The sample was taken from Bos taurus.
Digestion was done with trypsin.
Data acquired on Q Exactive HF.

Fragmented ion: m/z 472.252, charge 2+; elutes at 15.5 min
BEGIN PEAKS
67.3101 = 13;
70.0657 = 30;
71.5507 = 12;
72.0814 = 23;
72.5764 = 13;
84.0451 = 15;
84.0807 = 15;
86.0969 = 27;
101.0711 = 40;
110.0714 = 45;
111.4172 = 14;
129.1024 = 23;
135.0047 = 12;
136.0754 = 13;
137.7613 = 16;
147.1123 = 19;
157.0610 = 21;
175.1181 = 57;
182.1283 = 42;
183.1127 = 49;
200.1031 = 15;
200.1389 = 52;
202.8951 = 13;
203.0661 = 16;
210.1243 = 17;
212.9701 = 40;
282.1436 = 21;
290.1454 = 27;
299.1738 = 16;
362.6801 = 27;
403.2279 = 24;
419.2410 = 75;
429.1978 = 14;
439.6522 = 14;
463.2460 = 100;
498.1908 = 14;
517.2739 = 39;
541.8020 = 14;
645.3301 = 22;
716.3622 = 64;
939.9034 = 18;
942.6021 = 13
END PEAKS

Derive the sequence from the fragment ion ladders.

The precursor ion at m/z 472.252 carries charge 2+, so its neutral mass is 942.489 Da.

y ladder, starting at 19.018 for water plus a proton, read from the C-terminus:
y1 175.1181: +156.1003 = R
y2 290.1454: +115.0273 = D
y3 403.2279: +113.0825 = L/I
y4 517.2739: +114.0460 = N
y5 645.3301: +128.0562 = Q
y6 716.3622: +71.0321 = A
The whole peptide (MH+) lies 227.13 above the last y ion, matching a mass that would fit A + R, or L/I + N, or Q + V

Reading, N- to C-terminus: [227.13]AQNLDR (unresolved stretches are given as masses). Each L may be isoleucine.

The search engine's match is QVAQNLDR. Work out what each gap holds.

227.13: QV, 227.127 by calculation
Whole peptide: calculated 942.488 Da, measured 942.489.

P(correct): 99%
Fragment assignments: 72.08 V immonium | 84.05 Q-NH3 immonium | 86.10 L/I immonium | 101.07 a1 | 175.12 y1 | 200.10 internal AQ | 200.14 a2 | 210.12 b2-H2O | 282.14 b3-NH3 | 290.15 y2 | 299.17 b3 | 403.23 y3 | 463.25 parent-H2O(2+) | 517.27 y4 | 645.33 y5 | 716.36 y6